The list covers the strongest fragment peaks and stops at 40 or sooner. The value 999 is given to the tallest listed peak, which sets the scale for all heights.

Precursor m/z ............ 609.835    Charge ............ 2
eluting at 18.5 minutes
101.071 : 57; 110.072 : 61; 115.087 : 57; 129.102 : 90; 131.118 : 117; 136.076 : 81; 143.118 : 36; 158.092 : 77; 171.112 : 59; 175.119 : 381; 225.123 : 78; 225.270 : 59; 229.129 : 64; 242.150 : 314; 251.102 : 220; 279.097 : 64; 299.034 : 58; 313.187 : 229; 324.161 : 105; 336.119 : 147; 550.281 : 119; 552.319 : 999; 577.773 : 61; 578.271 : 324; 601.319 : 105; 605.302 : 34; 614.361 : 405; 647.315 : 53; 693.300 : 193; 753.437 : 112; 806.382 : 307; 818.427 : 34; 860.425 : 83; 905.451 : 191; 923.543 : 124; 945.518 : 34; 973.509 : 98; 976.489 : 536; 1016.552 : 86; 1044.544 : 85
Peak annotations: y1 at 175.119, y6 at 614.361, y10(2+) at 552.319, b2 at 279.097, b3 at 336.119, b5 at 605.302, b8 at 860.425, b9 at 973.509, b10 at 1044.544, y1-17 at 158.092, y2-17 at 229.129, y7-17 at 753.437, y9-17 at 923.543, a2 at 251.102, a9 at 945.518, a10 at 1016.552, p-17(2+) at 601.319, GL-28 internal at 143.118, GL internal at 171.112, immonium Y at 136.076
Candidate sequences:
1) DYGLRPSAIAR, probability 0.99
Mods: none
Monoisotopic mass: 1217.6517 Da
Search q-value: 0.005
Source protein: Transmembrane protein 238 (Tmem238, A9JSM3)
Residues: 104-114
Organism: Mus musculus
Observed mass: 1217.655 Da

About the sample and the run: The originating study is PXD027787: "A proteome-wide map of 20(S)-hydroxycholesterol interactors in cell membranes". The sample comes from Mus musculus. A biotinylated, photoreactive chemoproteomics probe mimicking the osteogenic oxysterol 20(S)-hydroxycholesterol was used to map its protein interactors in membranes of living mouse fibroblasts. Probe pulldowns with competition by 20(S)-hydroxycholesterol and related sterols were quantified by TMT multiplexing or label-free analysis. Conditions of this sample: strain: NIH3T3; material: cell lysate; extract: biotinylated 20(S)-hydroxycholesterol probe pulldown. Proteolysis was carried out with trypsin. Fragmentation used: HCD.